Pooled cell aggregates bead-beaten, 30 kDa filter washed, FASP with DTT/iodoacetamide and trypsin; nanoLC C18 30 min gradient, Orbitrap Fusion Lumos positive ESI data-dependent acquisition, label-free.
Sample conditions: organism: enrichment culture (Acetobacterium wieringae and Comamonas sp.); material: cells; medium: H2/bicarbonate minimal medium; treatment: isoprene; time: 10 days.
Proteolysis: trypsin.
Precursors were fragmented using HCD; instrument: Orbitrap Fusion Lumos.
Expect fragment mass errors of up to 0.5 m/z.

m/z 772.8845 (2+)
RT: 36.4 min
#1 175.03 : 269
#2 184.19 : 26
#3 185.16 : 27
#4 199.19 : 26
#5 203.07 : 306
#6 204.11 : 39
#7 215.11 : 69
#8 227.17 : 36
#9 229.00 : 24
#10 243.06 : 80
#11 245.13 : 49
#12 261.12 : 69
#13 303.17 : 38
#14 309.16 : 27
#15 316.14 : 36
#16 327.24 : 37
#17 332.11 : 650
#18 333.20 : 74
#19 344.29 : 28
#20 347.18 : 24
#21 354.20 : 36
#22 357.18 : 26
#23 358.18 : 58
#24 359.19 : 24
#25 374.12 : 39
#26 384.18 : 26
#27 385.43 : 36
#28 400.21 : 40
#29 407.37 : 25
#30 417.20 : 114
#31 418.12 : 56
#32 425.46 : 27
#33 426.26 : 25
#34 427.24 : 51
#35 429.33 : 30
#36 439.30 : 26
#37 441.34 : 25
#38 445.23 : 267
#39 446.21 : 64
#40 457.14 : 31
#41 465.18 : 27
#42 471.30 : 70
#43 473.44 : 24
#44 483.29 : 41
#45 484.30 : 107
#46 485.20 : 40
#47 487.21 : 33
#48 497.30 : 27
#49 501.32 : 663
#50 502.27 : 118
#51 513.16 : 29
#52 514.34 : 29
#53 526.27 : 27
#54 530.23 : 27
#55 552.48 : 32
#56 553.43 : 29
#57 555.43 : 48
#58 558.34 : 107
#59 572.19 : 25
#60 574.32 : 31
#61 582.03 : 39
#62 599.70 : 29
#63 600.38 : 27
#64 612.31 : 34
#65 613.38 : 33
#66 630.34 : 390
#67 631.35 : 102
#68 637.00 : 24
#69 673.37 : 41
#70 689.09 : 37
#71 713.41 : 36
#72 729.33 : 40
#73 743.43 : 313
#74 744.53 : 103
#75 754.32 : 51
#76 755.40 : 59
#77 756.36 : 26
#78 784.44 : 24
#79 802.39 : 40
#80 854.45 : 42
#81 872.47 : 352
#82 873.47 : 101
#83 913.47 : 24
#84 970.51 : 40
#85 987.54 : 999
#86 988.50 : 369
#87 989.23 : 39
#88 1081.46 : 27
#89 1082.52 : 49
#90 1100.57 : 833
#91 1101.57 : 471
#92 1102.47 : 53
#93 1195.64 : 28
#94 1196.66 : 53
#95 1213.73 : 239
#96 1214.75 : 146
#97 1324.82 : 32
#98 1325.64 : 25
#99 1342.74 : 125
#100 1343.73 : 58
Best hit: AMEIIDELEPTQR (confidence 0.99)
Elemental formula: C65H109N17O24S; Precursor mass error: -0.5 ppm; Backbone bonds with an ion: 9 of 12; Measured neutral mass: 1543.754 Da
Fragment annotation:
a2 or y1	175.03
b2-18	185.16
b2	203.07
y2	303.17
b3	332.11
a4	417.20
b4-18	427.24
b4	445.23
b4 iso1	446.21
y4-18	483.29
y4-17	484.30
y4-17 iso1	485.20
y4	501.32
y4 iso1	502.27
a5	530.23
b5	558.34
y5-18	612.31
y5	630.34
y5 iso1	631.35
b6	673.37
y6	743.43
y6 iso1	744.53
b7-18	784.44
b7	802.39
y7-18	854.45
y7	872.47
y7 iso1	873.47
y8-17	970.51
y8	987.54
y8 iso1	988.50
y9-18	1082.52
y9	1100.57
y9 iso1	1101.57
y10-18	1195.64
y10-17	1196.66
y10	1213.73
y10 iso1	1214.75
y11	1342.74
y11 iso1	1343.73